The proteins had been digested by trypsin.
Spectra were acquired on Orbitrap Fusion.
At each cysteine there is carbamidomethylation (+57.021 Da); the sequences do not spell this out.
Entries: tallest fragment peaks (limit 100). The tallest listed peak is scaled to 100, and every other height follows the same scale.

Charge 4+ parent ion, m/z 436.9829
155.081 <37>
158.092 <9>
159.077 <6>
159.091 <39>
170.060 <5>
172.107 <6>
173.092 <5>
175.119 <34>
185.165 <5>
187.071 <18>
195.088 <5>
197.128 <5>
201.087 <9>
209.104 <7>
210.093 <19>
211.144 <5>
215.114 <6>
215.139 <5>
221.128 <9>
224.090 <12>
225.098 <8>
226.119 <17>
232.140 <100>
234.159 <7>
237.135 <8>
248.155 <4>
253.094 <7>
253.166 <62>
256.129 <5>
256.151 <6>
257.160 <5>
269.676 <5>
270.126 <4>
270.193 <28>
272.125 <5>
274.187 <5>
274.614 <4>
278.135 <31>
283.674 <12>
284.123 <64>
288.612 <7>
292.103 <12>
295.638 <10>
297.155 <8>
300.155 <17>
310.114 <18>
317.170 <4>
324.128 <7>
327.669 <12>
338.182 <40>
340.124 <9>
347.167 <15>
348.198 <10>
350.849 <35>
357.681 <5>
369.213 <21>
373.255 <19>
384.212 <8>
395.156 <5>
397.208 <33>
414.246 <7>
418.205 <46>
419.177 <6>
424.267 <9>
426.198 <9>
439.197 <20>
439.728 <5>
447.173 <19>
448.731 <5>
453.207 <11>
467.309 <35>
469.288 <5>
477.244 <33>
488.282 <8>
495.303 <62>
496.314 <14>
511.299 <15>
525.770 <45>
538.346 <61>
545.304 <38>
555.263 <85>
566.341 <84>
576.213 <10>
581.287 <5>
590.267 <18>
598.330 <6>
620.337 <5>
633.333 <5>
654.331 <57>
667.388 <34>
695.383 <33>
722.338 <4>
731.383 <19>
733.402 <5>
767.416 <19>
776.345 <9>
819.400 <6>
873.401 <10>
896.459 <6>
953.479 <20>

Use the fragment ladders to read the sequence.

For the precursor at m/z 436.9829 in charge state 4+, the neutral mass is 1743.902 Da.

Starting from water plus a proton (19.018), the y series reads from the C-terminus:
y1 175.119: +156.101 = R
y2 232.140: +57.021 = G
y3 347.167: +115.027 = D
y4 418.205: +71.038 = A
y5 555.263: +137.058 = H
y6 654.331: +99.068 = V
y7 767.416: +113.085 = L/I
y8 896.459: +129.043 = E
y9 953.479: +57.020 = G
From the last y ion to the whole peptide (MH+): 791.43 = residues not identified by this step

With a proton (1.007) as the starting point, the b ladder from the N-terminus reads:
b2 270.193: +269.186 = perhaps L/I + R (order unknown)
b4 424.267: +154.074 = perhaps G + P (order unknown)
b5 495.303: +71.036 = A
b6 566.341: +71.038 = A
b7 695.383: +129.042 = E

The complement of y 953.479 lies 97.06 from b 695.383: P

From these steps alone: [269.186 Da][154.074 Da]AAEPGELVHADGR. Any L could be I.

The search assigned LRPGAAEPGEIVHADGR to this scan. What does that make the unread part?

269.186 Da is LR, whose residues add up to 269.185.
154.074 Da is PG, whose residues add up to 154.074.
The peptide's calculated mass is 1743.902 Da.

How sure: almost certain
Identified fragments:
internal-PG: 155.081
y1-NH3: 158.092
internal-GE-CO: 159.077
internal-AE-CO: 173.092
y1: 175.119
internal-GE: 187.071
internal-AE: 201.087
internal-HA: 209.104
y2-NH3: 215.114
internal-PGA: 226.119
y2: 232.140
internal-VH: 237.135
b5 2+: 248.155
b2-NH3: 253.166
b2: 270.193
internal-AAE: 272.125
y5 2+: 278.135
b6 2+: 283.674
internal-EPG: 284.123
internal-PGAA: 297.155
internal-GEI: 300.155
internal-HAD: 324.128
y6 2+: 327.669
y3: 347.167
b7 2+: 348.198
y10 3+: 350.849
y7 2+: 384.212
internal-PGEI: 397.208
y4: 418.205
b4: 424.267
internal-PGAAE: 426.198
y8-H2O 2+: 439.728
y8 2+: 448.731
a5: 467.309
y9 2+: 477.244
b5: 495.303
y10 2+: 525.770
a6: 538.346
y5: 555.263
b6: 566.341
y11-H2O 2+: 581.287
internal-PGEIVH: 633.333
y6: 654.331
a7: 667.388
b7: 695.383
y7: 767.416
y8: 896.459
y9: 953.479
Likely interfering peptide: HGDHEWGDVVR (3+, m/z 436.20): b2 195.088, y2 274.187, b3 310.114, y3 373.255, b4 447.173, y4 488.282, y5 545.304, b5 576.213, y6 731.383